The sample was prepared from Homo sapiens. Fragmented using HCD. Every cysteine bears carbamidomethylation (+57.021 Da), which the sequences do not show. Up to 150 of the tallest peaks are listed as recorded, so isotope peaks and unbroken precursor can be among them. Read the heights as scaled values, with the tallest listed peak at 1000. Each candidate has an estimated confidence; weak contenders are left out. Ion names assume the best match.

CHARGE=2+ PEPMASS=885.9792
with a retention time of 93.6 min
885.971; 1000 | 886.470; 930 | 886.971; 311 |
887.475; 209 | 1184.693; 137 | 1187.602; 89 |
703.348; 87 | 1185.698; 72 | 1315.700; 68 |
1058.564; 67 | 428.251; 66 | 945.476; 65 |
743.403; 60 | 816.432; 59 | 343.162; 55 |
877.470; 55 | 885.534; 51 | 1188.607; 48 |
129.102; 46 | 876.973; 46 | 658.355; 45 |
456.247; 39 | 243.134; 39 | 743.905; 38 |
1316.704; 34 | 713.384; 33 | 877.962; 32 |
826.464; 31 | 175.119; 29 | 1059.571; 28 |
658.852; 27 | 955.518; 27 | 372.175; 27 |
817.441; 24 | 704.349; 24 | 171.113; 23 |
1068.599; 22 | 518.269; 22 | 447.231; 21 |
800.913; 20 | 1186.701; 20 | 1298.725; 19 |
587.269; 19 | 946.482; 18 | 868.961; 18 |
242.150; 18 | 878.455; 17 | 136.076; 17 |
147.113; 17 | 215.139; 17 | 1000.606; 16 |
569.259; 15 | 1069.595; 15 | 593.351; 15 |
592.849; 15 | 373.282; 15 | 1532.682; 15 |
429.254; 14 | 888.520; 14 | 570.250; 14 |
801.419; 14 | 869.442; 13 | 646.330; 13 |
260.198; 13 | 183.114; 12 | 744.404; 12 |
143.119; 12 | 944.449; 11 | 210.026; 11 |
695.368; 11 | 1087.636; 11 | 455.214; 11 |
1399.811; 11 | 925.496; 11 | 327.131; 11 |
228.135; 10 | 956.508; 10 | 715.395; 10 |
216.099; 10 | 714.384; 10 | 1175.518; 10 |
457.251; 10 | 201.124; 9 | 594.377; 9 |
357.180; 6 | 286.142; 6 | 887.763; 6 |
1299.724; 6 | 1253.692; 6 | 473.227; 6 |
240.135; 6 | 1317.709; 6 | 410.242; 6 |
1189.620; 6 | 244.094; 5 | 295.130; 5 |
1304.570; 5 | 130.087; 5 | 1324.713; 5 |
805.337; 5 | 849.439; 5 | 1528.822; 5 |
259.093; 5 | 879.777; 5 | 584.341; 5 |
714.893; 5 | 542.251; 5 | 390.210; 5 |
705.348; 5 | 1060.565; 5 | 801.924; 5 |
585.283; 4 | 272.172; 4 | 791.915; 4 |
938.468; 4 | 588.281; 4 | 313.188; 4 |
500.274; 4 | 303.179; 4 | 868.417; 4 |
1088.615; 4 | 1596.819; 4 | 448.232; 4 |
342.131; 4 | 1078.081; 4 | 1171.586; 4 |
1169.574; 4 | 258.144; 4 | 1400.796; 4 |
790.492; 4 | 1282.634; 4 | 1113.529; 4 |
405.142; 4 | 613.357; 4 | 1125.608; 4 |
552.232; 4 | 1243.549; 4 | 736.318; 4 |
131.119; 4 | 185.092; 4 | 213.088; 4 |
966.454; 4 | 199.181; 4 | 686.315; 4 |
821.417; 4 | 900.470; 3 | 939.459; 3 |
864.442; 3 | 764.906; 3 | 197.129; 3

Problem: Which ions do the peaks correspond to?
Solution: [(885.971, "p++"), (886.470, "p++ isotope"), (886.971, "p++ 2nd isotope"), (887.475, "p++ 3rd isotope"), (1187.602, "y11+"), (703.348, "y7+"), (1315.700, "y12+"), (1058.564, "y10+"), (428.251, "a5+"), (945.476, "y9+"), (743.403, "y14++"), (816.432, "y8+"), (343.162, "b4+"), (877.470, "p-H2O++ isotope"), (1188.607, "y11+ isotope"), (876.973, "p-H2O++"), (658.355, "y12++"), (456.247, "b5+"), (243.134, "int EL"), (743.905, "y14++ isotope"), (1316.704, "y12+ isotope"), (713.384, "b7+"), (826.464, "b8+"), (175.119, "y1+"), (1059.571, "y10+ isotope"), (658.852, "y12++ isotope"), (955.518, "b9+"), (372.175, "int ELE"), (817.441, "y8+ isotope"), (704.349, "y7+ isotope"), (171.113, "b2+"), (1068.599, "b10+"), (518.269, "y5+"), (447.231, "y4+"), (800.913, "y15++"), (946.482, "y9+ isotope"), (215.139, "int EL-CO"), (1069.595, "b10+ isotope"), (429.254, "a5+ isotope"), (801.419, "y15++ isotope"), (646.330, "y6+"), (744.404, "y14++ 2nd isotope"), (143.119, "a2+"), (695.368, "b7-H2O+"), (216.099, "int SQ"), (714.384, "b7+ isotope"), (457.251, "b5+ isotope"), (286.142, "b3+"), (1317.709, "y12+ 2nd isotope"), (1189.620, "y11+ 2nd isotope"), (1324.713, "b13+"), (584.341, "b6+"), (390.210, "y3+"), (705.348, "y7+ 2nd isotope"), (1060.565, "y10+ 2nd isotope"), (801.924, "y15++ 2nd isotope"), (791.915, "y15-H2O++"), (500.274, "int KELE"), (303.179, "y2+"), (1596.819, "b16+"), (448.232, "y4+ isotope"), (258.144, "a3+"), (1125.608, "b11+"), (686.315, "y7-NH3+")]

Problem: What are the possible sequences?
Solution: GLDGIKELEIGQAGSQR 0.99

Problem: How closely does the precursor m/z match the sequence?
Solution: Calculation gives m/z 885.9709, hence an error of +9.4 ppm.

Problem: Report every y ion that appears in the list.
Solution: y1, y2, y3, y4, y5, y6, y7, y8, y9, y10, y11, y12, y14 and y15.

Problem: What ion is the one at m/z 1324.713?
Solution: It is b13+ at m/z 1324.713: the first 13 residues (GLDGIKELEIGQA), charge 1+.

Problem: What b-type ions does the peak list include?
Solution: b2, b3, b4, b5, b6, b7, b8, b9, b10, b11, b13 and b16.